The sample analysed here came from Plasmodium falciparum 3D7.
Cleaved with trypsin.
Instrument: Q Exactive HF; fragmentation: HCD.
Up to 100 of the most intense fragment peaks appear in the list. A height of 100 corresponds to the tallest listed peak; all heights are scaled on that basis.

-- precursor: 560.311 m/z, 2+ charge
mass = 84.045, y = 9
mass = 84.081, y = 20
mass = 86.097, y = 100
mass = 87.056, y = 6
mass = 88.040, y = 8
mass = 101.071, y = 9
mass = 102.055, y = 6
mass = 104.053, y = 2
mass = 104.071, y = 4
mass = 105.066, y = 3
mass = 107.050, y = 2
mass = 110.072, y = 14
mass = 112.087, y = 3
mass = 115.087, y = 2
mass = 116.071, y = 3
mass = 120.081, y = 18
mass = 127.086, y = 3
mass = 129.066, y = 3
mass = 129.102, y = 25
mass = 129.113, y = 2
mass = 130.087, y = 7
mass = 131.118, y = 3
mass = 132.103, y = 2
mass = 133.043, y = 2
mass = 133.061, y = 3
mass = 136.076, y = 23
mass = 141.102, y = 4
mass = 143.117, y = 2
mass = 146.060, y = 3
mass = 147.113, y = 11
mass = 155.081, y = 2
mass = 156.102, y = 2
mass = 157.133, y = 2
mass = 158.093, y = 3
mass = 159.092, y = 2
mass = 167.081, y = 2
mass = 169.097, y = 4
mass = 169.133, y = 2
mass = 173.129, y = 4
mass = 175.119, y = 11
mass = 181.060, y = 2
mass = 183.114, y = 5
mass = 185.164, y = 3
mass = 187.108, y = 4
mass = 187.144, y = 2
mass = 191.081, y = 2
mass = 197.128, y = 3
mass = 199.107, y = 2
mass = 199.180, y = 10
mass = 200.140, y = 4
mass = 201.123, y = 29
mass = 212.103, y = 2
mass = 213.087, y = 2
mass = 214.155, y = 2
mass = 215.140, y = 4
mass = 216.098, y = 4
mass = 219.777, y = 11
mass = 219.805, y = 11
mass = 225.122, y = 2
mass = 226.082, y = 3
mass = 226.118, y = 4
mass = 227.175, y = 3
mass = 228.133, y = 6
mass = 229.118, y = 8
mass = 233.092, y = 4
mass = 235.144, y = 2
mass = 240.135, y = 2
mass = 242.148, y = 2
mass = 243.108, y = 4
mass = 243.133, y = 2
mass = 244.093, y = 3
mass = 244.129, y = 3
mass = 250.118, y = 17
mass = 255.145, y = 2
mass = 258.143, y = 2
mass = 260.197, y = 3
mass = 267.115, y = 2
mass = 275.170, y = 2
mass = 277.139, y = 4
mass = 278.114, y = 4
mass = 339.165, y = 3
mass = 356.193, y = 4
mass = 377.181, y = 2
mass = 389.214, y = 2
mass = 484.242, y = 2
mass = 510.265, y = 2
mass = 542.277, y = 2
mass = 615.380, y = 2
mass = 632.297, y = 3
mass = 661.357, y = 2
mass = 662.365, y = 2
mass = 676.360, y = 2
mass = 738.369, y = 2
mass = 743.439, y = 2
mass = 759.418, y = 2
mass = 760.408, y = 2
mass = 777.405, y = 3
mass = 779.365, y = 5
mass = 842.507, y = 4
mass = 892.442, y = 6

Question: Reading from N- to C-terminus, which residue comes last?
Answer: Lysine, symbol K.

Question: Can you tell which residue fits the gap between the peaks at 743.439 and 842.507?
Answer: Subtraction gives 99.068, which matches the residue mass of valine (V) (99.068).

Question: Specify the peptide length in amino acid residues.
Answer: A total of 9 residues.

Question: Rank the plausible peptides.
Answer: NYVQINQLK [0.98]

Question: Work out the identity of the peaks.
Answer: 84.045 -> imm(Q-NH3), 84.081 -> imm(K-NH3), 86.097 -> imm(L/I), 87.056 -> a1, 101.071 -> imm(Q), 129.102 -> y1-H2O, 130.087 -> y1-NH3, 136.076 -> imm(Y), 147.113 -> y1, 250.118 -> a2, 260.197 -> y2, 278.114 -> b2, 356.193 -> int(QIN), 377.181 -> b3, 615.380 -> y5, 743.439 -> y6, 842.507 -> y7